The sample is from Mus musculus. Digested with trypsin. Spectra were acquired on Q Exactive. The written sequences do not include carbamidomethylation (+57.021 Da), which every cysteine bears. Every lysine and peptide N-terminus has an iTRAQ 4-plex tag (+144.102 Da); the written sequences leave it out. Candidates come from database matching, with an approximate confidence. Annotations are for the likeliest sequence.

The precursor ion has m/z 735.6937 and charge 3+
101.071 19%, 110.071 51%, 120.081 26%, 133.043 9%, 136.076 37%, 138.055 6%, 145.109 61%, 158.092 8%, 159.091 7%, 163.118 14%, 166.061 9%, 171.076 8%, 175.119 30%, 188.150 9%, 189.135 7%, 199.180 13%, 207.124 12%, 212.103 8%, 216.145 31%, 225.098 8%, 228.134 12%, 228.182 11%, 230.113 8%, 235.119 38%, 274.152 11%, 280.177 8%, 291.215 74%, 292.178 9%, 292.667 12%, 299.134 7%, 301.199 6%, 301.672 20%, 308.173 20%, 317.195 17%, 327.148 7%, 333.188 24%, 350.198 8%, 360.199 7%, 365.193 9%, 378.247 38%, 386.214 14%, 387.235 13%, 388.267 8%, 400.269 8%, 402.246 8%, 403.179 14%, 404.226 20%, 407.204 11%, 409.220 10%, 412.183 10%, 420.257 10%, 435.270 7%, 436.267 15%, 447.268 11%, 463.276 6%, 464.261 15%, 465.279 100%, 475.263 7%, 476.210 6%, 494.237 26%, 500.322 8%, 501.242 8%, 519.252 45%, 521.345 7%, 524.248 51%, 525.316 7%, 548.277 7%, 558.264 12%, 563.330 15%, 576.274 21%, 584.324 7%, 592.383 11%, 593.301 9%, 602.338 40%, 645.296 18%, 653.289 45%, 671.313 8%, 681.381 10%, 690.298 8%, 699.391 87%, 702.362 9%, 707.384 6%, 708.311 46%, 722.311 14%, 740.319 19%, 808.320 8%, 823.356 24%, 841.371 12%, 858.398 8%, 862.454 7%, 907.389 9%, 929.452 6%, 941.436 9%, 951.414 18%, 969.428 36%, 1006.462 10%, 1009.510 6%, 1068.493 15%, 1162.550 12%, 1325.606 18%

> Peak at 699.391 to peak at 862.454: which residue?
Measured gap 163.063 versus residue mass 163.063: a match to tyrosine (Y).

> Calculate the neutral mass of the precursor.
2204.059 Da, obtained as 3 × (m/z − 1.00728).

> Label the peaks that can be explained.
- y3, 465.28
- y5, 699.39
- y1, 291.22
- tag ion, 145.11
- immonium H, 110.07
- b3, 524.25
- b4, 653.29
- y4, 602.34
- y2, 378.25
- int PH, 235.12
- immonium Y, 136.08
- b7, 969.43
- immonium F, 120.08
- b6-H2O, 823.36
- y4 2+, 301.67
- b1, 308.17
- b5, 740.32
- immonium Q, 101.07
- b7-H2O, 951.41
- b10-H2O, 1325.61
- b8, 1068.49
- b5-H2O, 722.31
- b6, 841.37
- int QV, 228.13
- y4-H2O 2+, 292.67
- int PH-CO, 207.12
- y3-H2O, 447.27
- b2, 409.22
- y5-H2O, 681.38
- a7, 941.44
- int TQ, 230.11
- y5 2+, 350.20
- int HS, 225.10
- int TQ-H2O, 212.10
- a1, 280.18
- y6, 862.45
- y4-H2O, 584.32

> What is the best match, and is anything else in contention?
YTN[+0.9840]ESTQVQFYPHSSK
Confidence: 99%

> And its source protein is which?
Tektin-4 (Tekt4, Q149S1), residues 231 to 246.

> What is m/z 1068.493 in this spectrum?
That peak, m/z 1068.493, is b8: the first 8 residues (YTNESTQV), charge 1+.